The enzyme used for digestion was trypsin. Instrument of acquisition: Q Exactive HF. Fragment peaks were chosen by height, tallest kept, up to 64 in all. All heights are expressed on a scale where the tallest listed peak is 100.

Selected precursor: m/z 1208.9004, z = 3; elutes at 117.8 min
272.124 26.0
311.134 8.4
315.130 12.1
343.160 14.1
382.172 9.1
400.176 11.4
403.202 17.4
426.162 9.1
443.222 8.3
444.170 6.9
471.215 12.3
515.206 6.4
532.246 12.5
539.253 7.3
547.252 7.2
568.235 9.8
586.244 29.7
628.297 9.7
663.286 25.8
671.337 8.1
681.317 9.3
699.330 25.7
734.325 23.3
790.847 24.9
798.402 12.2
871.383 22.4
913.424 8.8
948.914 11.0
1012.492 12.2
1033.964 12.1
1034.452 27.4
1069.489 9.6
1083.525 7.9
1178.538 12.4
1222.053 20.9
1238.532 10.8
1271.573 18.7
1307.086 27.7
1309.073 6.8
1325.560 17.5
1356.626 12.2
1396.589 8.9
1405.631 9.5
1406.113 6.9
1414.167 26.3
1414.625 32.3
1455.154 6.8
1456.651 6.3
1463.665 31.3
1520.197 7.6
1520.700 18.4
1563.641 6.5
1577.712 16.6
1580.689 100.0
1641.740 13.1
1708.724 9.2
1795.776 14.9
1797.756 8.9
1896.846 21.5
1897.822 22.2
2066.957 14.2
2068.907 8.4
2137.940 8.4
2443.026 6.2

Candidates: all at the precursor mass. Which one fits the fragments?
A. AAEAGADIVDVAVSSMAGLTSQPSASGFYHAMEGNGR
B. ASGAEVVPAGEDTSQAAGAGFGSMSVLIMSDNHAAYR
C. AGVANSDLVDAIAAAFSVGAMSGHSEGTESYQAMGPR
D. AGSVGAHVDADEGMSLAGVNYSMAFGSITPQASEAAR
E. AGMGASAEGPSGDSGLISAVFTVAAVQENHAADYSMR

Best fit: A

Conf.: firm
Marked peaks: 1580.689 = y(15), 1463.665 = y(29)^2, 586.244 = b(7), 1307.086 = y(26)^2, 1034.452 = y(9), 1414.167 = y(28)^2, 272.124 = b(3), 663.286 = y(6), 699.330 = b(8), 790.847 = y(15)^2, 734.325 = y(7), 871.383 = y(8), 1896.846 = y(18), 1222.053 = y(24)^2, 1271.573 = y(25)^2, 1520.700 = y(30)^2 13C, 1325.560 = y(12), 403.202 = y(4), 1577.712 = y(31)^2, 1795.776 = y(17), 2066.957 = y(20), 343.160 = b(4), 1641.740 = y(33)^2, 532.246 = y(5), 1178.538 = y(23)^2, 471.215 = b(6), 1012.492 = b(11), 1356.626 = y(27)^2, 798.402 = b(9), 1033.964 = y(20)^2, 315.130 = int(AGAD), 400.176 = b(5), 948.914 = y(18)^2, 1238.532 = y(11), 568.235 = b(7)-H2O, 1069.489 = y(21)^2, 1405.631 = y(28)-NH3^2, 681.317 = b(8)-H2O, 1708.724 = y(16), 382.172 = b(5)-H2O, 1396.589 = y(13), 913.424 = b(10), 2137.940 = y(21), 443.222 = a(6), 671.337 = a(8), 1083.525 = b(12), 1520.197 = y(30)^2, 547.252 = int(PSASGF), 1455.154 = y(29)-NH3^2, 1563.641 = y(15)-NH3